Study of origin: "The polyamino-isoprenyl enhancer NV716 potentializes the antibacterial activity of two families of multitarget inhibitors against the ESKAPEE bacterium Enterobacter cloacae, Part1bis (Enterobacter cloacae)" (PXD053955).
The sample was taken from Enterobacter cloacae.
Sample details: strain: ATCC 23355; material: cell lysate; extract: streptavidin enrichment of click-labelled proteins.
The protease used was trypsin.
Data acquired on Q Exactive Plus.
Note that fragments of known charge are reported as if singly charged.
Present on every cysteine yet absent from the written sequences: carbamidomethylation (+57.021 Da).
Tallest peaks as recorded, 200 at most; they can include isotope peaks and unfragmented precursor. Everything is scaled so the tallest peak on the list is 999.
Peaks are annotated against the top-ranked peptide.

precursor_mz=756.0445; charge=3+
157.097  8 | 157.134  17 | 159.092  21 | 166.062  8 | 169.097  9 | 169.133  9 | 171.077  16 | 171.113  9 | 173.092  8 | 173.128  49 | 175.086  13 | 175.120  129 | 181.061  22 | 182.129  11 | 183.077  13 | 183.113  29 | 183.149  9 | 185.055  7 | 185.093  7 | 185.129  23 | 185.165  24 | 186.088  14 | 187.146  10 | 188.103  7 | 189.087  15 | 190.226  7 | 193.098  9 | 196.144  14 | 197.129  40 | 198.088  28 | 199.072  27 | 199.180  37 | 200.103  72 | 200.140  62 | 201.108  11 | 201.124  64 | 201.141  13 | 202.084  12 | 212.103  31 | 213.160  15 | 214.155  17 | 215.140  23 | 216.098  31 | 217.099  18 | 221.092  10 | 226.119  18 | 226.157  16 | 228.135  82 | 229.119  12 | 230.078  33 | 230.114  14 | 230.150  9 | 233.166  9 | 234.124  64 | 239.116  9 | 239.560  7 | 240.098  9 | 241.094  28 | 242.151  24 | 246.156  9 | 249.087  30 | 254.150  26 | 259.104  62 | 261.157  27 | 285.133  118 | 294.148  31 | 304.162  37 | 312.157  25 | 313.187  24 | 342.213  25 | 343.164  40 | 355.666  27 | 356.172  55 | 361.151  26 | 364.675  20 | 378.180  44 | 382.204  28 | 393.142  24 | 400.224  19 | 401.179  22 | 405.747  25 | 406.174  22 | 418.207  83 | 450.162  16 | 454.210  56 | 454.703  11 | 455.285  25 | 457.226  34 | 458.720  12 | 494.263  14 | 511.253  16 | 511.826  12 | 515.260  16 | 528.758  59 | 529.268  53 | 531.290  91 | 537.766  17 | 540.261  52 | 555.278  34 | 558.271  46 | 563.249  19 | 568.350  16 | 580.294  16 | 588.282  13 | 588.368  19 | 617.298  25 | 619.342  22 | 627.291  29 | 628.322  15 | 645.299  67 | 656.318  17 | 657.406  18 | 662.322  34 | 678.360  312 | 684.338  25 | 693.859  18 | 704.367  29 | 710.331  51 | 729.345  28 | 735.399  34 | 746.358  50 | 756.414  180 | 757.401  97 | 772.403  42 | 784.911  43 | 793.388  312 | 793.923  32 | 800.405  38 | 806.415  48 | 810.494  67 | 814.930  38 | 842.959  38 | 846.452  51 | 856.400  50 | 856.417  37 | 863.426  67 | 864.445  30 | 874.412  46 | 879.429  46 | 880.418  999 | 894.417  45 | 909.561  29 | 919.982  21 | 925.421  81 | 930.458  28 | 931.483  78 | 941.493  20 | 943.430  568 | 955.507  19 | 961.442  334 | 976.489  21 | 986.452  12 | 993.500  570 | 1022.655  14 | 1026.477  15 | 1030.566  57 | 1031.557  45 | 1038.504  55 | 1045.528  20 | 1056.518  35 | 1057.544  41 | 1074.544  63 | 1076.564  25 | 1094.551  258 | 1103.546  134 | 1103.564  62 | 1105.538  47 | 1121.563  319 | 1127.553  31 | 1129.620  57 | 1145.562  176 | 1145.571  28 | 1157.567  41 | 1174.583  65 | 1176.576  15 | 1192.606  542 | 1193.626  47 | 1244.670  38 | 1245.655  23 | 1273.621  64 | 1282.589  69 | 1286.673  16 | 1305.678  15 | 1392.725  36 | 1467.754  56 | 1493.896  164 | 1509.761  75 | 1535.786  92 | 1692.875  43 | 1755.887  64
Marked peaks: 157.134 is int. LA-CO | 171.077 is int. TS-H2O | 173.092 is int. AT | 173.128 is int. SL-CO | 175.120 is y1 | 183.113 is int. SL-H2O | 185.129 is int. LA | 188.103 is int. QS-CO | 189.087 is int. TS | 198.088 is int. QS-H2O | 200.103 is int. AQ | 200.140 is int. LN-CO | 201.108 is int. AQ isotope | 201.124 is int. SL | 201.141 is int. LN-CO isotope | 212.103 is int. TQ-H2O | 214.155 is int. QL-CO | 216.098 is int. QS | 228.135 is int. LN | 230.114 is int. TQ | 242.151 is int. QL | 285.133 is b2 | 304.162 is y2 | 313.187 is int. LAQ | 356.172 is b3 | 364.675 is b7-H2O++ | 400.224 is int. QSLA | 401.179 is y3-NH3 | 418.207 is y3 | 457.226 is b4 | 528.758 is b10-H2O++ | 531.290 is y4 | 537.766 is b10++ | 540.261 is b5-H2O | 558.271 is b5 | 588.282 is y10-NH3++ | 627.291 is b6-H2O | 645.299 is b6 | 678.360 is y5 | 693.859 is b13++ | 746.358 is b7 | 793.388 is y6 | 856.400 is b8-H2O | 874.412 is b8 | 880.418 is y7 | 943.430 is b9-H2O | 961.442 is b9 | 976.489 is y8-NH3 | 993.500 is y8 | 1056.518 is b10-H2O | 1103.546 is y9-H2O | 1121.563 is y9 | 1127.553 is b11-H2O | 1145.562 is b11 | 1174.583 is y10-H2O | 1192.606 is y10 | 1273.621 is b12 | 1305.678 is y11 | 1392.725 is y12
Plausible peptides:
  FHATTSTQSLAQLSDFLNER	near certain
Theoretical neutral mass: 2265.1026 Da
Precursor mass error: +4.0 ppm
Matched intensity: 58%
Measured neutral mass: 2265.112 Da